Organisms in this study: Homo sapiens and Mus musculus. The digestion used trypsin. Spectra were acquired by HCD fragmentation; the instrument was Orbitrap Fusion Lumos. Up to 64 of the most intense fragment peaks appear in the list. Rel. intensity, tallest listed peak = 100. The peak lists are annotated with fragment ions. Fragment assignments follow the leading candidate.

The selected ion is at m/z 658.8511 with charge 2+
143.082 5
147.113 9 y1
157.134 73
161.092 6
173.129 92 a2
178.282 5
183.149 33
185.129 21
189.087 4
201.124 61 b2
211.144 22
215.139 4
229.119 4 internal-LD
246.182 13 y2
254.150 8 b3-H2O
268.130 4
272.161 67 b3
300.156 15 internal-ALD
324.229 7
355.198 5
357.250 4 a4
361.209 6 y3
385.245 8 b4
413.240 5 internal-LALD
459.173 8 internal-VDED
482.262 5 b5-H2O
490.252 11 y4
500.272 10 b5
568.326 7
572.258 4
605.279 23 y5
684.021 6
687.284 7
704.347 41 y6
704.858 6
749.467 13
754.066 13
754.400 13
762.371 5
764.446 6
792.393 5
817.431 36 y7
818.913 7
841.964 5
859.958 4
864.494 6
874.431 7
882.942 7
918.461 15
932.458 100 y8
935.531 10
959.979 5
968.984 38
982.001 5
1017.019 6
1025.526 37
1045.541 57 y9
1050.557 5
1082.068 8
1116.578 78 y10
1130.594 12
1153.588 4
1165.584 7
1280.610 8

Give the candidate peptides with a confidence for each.
SLALDIVDEDVK 0.99
Probably mixed in: AISTPIITAQLDKDDDADYARLVK (4+), giving 185.129 (b2), 749.467 (y6), 864.494 (y7), 935.531 (y8), 1050.557 (y9), 1165.584 (y10), 1280.610 (y11)